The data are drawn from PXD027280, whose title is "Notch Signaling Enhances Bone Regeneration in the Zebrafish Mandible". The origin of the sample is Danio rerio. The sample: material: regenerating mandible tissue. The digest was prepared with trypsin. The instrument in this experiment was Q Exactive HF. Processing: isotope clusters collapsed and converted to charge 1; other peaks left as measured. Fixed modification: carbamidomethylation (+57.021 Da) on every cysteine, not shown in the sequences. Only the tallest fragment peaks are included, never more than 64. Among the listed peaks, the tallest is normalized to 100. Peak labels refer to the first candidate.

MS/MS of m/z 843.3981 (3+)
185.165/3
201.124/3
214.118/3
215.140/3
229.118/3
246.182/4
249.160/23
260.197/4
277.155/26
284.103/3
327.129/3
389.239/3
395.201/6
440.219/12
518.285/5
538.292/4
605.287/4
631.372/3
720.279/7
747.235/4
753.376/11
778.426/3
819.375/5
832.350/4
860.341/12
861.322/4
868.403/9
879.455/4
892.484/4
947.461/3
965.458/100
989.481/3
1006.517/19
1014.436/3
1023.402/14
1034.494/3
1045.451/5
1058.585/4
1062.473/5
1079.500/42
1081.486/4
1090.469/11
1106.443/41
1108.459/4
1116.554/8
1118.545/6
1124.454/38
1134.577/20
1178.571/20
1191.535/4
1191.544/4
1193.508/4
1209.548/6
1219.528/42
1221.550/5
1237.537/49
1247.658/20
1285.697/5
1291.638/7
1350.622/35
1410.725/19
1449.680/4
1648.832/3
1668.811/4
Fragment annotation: 201.124 -> internal EV-CO; 214.118 -> internal VN; 215.140 -> internal TL; 229.118 -> internal EV; 246.182 -> y_2; 249.160 -> internal LY-CO; 277.155 -> internal LY; 327.129 -> internal NPD; 538.292 -> y_4; 720.279 -> internal PDNTYE; 753.376 -> y_6; 832.350 -> a_7; 860.341 -> b_7; 868.403 -> y_7; 965.458 -> y_8; 1023.402 -> b_8; 1062.473 -> y_9-NH3; 1079.500 -> y_9; 1106.443 -> b_9-H2O; 1124.454 -> b_9; 1178.571 -> y_10; 1191.544 -> b_20^2; 1209.548 -> a_10; 1219.528 -> b_10-H2O; 1237.537 -> b_10; 1350.622 -> b_11; 1449.680 -> b_12
Sequence: DDEYSHLYTLIVNPDNTYEVK [0.99]
PTMs: none
Monoisotopic mass: 2527.1755 Da
Share of listed intensity explained: 69%
Observed mass: 2527.172 Da
Order taken from the database: D1-L7, N16-T17, Y18-E19